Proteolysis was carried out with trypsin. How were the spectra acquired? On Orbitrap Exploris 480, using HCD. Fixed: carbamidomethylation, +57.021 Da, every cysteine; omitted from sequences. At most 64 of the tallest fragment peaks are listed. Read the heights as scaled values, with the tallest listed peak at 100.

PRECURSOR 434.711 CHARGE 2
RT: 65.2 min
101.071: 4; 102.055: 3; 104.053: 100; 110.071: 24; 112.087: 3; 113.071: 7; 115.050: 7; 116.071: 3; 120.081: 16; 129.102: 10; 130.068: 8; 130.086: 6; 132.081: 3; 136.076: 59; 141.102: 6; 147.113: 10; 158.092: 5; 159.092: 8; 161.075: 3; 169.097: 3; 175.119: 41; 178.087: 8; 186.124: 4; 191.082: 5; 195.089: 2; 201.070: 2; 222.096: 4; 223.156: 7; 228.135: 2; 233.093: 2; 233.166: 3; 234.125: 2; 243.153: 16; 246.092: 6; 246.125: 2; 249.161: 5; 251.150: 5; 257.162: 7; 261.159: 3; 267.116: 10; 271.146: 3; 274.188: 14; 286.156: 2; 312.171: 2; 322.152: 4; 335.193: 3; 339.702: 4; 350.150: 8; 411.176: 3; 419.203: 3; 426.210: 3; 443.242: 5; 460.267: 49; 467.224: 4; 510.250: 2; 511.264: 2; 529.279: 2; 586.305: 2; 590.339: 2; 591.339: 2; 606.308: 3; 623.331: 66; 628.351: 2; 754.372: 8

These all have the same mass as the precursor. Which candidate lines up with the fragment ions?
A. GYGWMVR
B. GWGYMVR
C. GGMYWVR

Option C.

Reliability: very high, 98%
Peak labels: 175.119 y1, 274.188 y2, 460.267 y3, 623.331 y4, 312.171 y4²⁺, 754.372 y5, 115.050 b2, 246.092 b3, 158.092 y1-NH3, 257.162 y2-NH3, 443.242 y3-NH3, 606.308 y4-NH3, 286.156 internal-WV, 350.150 internal-YW, 104.053 imm. M, 112.087 imm. R-NH3, 136.076 imm. Y, 159.092 imm. W